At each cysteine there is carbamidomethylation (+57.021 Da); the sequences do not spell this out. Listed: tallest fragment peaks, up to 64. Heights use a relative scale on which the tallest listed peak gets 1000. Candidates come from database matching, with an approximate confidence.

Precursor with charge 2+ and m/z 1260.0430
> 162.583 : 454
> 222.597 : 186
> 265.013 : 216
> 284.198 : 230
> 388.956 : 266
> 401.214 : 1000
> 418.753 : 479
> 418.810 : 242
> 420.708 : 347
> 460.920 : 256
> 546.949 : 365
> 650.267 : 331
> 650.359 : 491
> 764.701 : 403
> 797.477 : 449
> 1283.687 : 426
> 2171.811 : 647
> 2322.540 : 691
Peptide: AVLLTAVELLQECDS[+79.9663]NS[+79.9663]DPER - low, 60%
Peak annotations: 401.214 -> y3; 284.198 -> b3; 797.477 -> b8

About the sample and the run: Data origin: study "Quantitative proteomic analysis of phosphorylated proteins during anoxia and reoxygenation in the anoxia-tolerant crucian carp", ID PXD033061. The analysed material came from Carassius carassius. Conditions of this sample: material: brain; extract: phosphopeptides (TiO2 enrichment). Protease: trypsin. Tandem mass spectra were obtained on Q Exactive.